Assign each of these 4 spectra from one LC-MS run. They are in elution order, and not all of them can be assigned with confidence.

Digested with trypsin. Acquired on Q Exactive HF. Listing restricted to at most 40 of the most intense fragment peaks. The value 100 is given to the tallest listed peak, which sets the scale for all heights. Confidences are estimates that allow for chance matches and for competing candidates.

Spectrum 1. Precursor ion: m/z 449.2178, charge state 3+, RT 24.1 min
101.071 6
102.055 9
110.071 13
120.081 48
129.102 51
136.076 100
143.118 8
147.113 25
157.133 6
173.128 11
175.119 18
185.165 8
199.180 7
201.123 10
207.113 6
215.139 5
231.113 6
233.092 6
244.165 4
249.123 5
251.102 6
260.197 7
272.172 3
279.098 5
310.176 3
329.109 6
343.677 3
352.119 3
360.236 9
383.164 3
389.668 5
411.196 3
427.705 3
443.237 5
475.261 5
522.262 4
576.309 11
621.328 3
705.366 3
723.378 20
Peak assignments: 120.081 F immonium, 136.076 Y immonium, 173.128 int. SI-CO, 175.119 y1, 201.123 int. SI, 231.113 int. FT-H2O, 249.123 int. FT, 251.102 a2, 279.098 b2, 360.236 y3, 475.261 y4, 576.309 y5, 705.366 y6-H2O, 723.378 y6
Shortlist:
1) YDGSSIFTDGKR (very high)
PTMs: none; Formula: C58H88N16O21; Theoretical neutral mass: 1344.6310 Da; Precursor mass error: +0.4 ppm; Explained intensity: 55%; Backbone bonds with an ion: 6 of 11

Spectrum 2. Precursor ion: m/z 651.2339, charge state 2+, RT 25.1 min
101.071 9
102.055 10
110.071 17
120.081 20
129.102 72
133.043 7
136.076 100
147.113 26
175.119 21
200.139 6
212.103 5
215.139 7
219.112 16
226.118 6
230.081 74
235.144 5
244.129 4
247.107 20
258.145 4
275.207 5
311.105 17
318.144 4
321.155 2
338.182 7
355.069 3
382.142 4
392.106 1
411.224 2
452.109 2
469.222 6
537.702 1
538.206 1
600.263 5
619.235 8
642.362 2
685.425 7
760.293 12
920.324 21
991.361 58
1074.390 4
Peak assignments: 133.043 C(cam) immonium, 136.076 Y immonium, 175.119 y1, 247.107 b2-CH4SO, 311.105 b2, 318.144 b3-CH4SO, 321.155 y2-NH3, 338.182 y2, 382.142 b3, 392.106 int. AC(cam)C(cam), 452.109 int. C(cam)C(cam)M, 469.222 y3, 600.263 y4, 619.235 precursor-CH4SO^2, 760.293 y5, 920.324 y6, 991.361 y7
Shortlist:
1) YM(ox)AC(cam)C(cam)MMYR (very high)
PTMs: oxidation on M2, carbamidomethylation on C4 and carbamidomethylation on C5; Formula: C52H80N14O15S5; Theoretical neutral mass: 1300.4531 Da; Precursor mass error: +0.1 ppm; Explained intensity: 49%; Backbone bonds with an ion: 7 of 8

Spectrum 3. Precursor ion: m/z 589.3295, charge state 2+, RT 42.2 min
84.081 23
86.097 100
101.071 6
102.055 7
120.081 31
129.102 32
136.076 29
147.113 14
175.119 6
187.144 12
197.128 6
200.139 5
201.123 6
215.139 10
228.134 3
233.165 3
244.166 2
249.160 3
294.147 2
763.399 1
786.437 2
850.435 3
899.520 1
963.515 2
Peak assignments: nothing assigned
Shortlist: none found

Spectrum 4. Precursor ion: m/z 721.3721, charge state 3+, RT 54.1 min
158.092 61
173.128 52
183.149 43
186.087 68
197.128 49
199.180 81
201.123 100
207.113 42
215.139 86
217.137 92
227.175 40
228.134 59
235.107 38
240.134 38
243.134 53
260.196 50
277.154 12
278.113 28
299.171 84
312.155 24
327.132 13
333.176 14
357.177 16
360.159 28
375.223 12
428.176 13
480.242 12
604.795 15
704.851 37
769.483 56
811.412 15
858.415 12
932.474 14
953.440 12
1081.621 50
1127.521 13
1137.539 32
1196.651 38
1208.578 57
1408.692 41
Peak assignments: 158.092 a2, 186.087 b2, 299.171 b3, 333.176 y3, 357.177 int. LEN, 480.242 y4, 604.795 y11^2, 704.851 y13^2, 811.412 y15^2, 932.474 y17^2, 1137.539 y10, 1208.578 y11, 1408.692 y13
Shortlist:
1) NALLENVTVAEDGKIDFADK (high)
PTMs: none; Formula: C94H152N24O34; Theoretical neutral mass: 2161.0903 Da; Precursor mass error: +1.9 ppm; Explained intensity: 29%; Backbone bonds with an ion: 8 of 19